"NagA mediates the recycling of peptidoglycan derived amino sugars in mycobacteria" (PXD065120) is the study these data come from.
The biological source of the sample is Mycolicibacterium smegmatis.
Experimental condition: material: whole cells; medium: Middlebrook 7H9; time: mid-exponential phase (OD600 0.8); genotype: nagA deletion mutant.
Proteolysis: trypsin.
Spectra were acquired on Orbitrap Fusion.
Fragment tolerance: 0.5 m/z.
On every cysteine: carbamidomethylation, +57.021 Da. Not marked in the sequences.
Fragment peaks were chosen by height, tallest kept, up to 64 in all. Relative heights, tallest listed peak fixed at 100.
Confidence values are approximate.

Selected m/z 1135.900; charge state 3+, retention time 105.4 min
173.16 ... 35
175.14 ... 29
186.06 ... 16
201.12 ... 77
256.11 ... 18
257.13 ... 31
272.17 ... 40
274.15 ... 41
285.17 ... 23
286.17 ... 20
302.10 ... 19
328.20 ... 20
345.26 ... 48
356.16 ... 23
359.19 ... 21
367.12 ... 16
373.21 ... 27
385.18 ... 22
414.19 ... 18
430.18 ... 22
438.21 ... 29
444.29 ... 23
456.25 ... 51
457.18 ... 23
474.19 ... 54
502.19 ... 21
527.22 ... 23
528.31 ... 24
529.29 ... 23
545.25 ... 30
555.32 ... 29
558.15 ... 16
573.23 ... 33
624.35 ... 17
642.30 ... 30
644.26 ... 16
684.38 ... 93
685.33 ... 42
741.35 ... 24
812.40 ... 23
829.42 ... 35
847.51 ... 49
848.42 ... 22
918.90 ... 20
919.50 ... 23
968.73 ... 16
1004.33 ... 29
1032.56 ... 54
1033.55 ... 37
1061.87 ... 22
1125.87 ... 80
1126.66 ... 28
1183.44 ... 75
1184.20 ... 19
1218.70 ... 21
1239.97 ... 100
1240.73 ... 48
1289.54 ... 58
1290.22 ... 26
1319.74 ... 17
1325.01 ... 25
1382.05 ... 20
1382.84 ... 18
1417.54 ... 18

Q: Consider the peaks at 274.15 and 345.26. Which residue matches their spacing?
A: A residue mass of 71.04, that of alanine (A), matches the observed gap of 71.11.

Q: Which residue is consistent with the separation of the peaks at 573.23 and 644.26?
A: The distance between the peaks is 71.03, which fits the residue mass of alanine (A), 71.04.

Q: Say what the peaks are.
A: 175.14 (y(1)), 274.15 (y(2)), 345.26 (y(3)), 684.38 (y(6)), 847.51 (y(7)), 1032.56 (y(9)), 1218.70 (y(11)), 1319.74 (y(12)), 918.90 (y(17)^2+), 968.73 (y(18)^2+), 1004.33 (y(19)^2+), 1061.87 (y(20)^2+), 1125.87 (y(22)^2+), 1183.44 (y(23)^2+), 1239.97 (y(24)^2+), 1289.54 (y(25)^2+), 1325.01 (y(26)^2+), 1382.05 (y(27)^2+), 1417.54 (y(28)^2+), 201.12 (b(2)), 272.17 (b(3)), 359.19 (b(4)), 573.23 (b(6)), 644.26 (b(7)), 829.42 (b(9)), 256.11 (y(2)-18), 257.13 (y(2)-17), 328.20 (y(3)-17), 555.32 (b(6)-18), 741.35 (b(8)-17), 812.40 (b(9)-17), 545.25 (a(6)), 173.16 (a(2) or y(3)^2+), 456.25 (y(4)-18 or b(5)-18), 474.19 (b(5) or y(4)), 685.33 (y(6) iso1), 848.42 (y(7) iso1), 1033.55 (y(9) iso1)

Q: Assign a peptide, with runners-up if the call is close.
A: AEASDVANAVLDGADAVMLSGETSVGKYPLEAVR (0.98)

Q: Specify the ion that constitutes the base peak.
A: Ion: y(24)^2+. m/z: 1239.97. Corresponds to the last 24 residues (LDGADAVMLSGETSVGKYPLEAVR), charge 2+.

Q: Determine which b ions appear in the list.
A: b2, b3, b4, b6, b7 and b9.

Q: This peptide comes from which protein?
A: Pyruvate kinase (pyk, I7GAS3), residues 291 to 324.

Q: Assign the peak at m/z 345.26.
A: m/z 345.26: y(3), the last 3 residues (AVR), charge 1+.